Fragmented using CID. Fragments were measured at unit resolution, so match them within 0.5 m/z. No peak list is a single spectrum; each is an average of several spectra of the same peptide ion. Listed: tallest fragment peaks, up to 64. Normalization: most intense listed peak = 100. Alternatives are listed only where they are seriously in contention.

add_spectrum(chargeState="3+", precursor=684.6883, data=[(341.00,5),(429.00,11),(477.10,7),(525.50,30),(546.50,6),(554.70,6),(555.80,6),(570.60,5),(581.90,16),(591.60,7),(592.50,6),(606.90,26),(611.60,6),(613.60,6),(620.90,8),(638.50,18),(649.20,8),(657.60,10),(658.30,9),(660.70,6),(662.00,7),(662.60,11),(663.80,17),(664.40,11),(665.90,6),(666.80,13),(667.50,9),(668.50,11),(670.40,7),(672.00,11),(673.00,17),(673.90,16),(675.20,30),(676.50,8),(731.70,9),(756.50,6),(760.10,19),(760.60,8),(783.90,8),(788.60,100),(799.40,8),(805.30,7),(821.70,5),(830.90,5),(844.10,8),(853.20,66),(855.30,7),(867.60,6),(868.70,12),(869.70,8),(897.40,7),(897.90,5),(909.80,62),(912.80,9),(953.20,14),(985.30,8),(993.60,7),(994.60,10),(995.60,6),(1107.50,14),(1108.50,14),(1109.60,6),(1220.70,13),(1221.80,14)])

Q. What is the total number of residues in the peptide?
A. A total of 18 residues.

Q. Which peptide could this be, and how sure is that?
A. FSLEGGDALIPM[Oxidation]LKEM[Oxidation]IR
Estimated confidence: secure

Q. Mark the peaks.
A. 525.50 (y8^2), 581.90 (y9^2), 606.90 (y16^3), 638.50 (y10^2), 672.00 (b13-H2O^2), 731.70 (y12^2), 760.10 (y13^2), 788.60 (y14^2), 805.30 (y6), 844.10 (y15-H2O^2), 853.20 (y15^2), 909.80 (y16^2), 953.20 (y17^2)

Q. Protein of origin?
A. 2-oxoglutarate dehydrogenase E1 component (sucA, P0AFG3), residues 227 to 244.

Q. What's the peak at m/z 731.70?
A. The peak at m/z 731.70 comes from y12^2, that is, the last 12 residues (DALIPMLKEMIR), charge 2+.